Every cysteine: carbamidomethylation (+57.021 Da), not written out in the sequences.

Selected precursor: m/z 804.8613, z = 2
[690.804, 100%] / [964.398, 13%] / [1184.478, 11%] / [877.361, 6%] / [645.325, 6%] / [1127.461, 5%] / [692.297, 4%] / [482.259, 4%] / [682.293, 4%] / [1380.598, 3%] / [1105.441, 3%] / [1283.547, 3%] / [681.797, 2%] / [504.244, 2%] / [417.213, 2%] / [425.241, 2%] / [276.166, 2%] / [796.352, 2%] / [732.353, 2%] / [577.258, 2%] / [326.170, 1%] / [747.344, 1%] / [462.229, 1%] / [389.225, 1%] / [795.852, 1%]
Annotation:
mz,ion
276.166,y2
462.229,y4
577.258,y5
877.361,y8
964.398,y9
1127.461,y10
1184.478,y11
1283.547,y12
1380.598,y13
690.804,y13²⁺
747.344,y14²⁺
326.170,b3
425.241,b4
482.259,b5
645.325,b6
732.353,b7
681.797,y13-H2O²⁺
682.293,y13-NH3²⁺
795.852,precursor-H2O²⁺
796.352,precursor-NH3²⁺
417.213,internal PVGY
504.244,internal PVGYS
Candidate: DIPVGYSANDDADTR
Estimated confidence: 0.99
PTMs: none; Chemical formula: C66H101N19O28; Mass error: +1.1 ppm; Explained intensity: 95%; Bond coverage: 10 of 14; Observed mass: 1607.708 Da; Order taken from the database: A8-D10, A12-D13, T14-R15

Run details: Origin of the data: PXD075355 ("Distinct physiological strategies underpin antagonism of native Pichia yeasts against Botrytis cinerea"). Species in the dataset: Pichia kudriavzevii and Pichia kluyveri. The digesting enzyme was trypsin. The mass spectrometer used for acquisition was timsTOF Pro.